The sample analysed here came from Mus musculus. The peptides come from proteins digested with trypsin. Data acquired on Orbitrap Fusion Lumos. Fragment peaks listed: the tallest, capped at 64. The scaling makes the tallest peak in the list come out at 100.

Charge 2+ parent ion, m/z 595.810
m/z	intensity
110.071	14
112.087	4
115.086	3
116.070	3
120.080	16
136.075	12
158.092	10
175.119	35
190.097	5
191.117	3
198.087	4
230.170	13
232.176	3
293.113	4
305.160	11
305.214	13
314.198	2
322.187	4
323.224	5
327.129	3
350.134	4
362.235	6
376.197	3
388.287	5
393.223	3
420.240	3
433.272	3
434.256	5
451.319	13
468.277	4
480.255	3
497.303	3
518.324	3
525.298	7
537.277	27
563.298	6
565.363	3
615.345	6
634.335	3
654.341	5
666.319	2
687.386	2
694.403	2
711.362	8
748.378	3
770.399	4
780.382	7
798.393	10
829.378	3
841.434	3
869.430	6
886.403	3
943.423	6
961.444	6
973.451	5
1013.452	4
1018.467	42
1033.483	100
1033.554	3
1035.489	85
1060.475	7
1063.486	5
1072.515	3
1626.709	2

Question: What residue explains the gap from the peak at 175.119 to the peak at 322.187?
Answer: With a residue mass of 147.068, phenylalanine (F) matches the gap of 147.068.

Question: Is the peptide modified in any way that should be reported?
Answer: Yes. On the peptide: a TMTpro tag on the N-terminus.

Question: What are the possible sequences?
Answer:
1. [TMTpro]-GYEGSAFR (confidence 99%)

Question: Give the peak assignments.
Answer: 112.087 is Imm-R-NH3, 120.080 is Imm-F, 136.075 is Imm-Y, 158.092 is y1-NH3, 175.119 is y1, 305.160 is y2-NH3, 305.214 is whole tag, 322.187 is y2, 350.134 is YEG internal, 362.235 is b1, 376.197 is y3-NH3, 393.223 is y3, 480.255 is y4, 497.303 is a2, 525.298 is b2, 537.277 is y5, 654.341 is b3, 666.319 is y6, 711.362 is b4, 770.399 is a5, 780.382 is b5-H2O, 798.393 is b5, 829.378 is y7, 841.434 is a6, 869.430 is b6

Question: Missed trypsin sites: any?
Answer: No, none.

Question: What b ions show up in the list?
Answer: b1, b2, b3, b4, b5 and b6.

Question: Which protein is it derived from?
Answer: Paternally-expressed gene 3 protein (Peg3, Q3URU2), residues 241 to 248.